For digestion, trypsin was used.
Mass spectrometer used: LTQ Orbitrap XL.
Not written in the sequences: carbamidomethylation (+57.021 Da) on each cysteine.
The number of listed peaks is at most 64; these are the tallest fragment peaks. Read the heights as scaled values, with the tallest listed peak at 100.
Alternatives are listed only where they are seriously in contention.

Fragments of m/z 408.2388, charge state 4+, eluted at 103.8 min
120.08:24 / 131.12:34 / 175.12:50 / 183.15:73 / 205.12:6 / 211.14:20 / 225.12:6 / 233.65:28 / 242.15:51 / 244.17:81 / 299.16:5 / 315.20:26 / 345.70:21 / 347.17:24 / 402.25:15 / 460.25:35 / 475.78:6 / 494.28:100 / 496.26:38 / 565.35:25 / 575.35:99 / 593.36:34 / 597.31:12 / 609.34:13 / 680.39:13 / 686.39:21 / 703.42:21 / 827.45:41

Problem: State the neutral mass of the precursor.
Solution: 1628.926 Da; that is (m/z − 1.00728) times 4.

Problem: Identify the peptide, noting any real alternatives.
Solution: LRSHVPIFALSPHR, 99%

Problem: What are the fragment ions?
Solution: 494.28 -> b4 | 175.12 -> y1 | 827.45 -> y7 | 496.26 -> y4 | 593.36 -> b5 | 565.35 -> a5 | 120.08 -> F immonium | 345.70 -> b6^2 | 402.25 -> b7^2 | 680.39 -> y6 | 609.34 -> y5 | 475.78 -> b8^2 | 205.12 -> y3^2

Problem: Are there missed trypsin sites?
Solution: Missed cleavages: 1; C-terminal to R2.

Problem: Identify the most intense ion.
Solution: The ion at m/z 494.28 is b4, corresponding to the first 4 residues (LRSH), charge 1+.

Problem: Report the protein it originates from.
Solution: Pyruvate kinase (pykA, Q88N54), residues 396 to 409.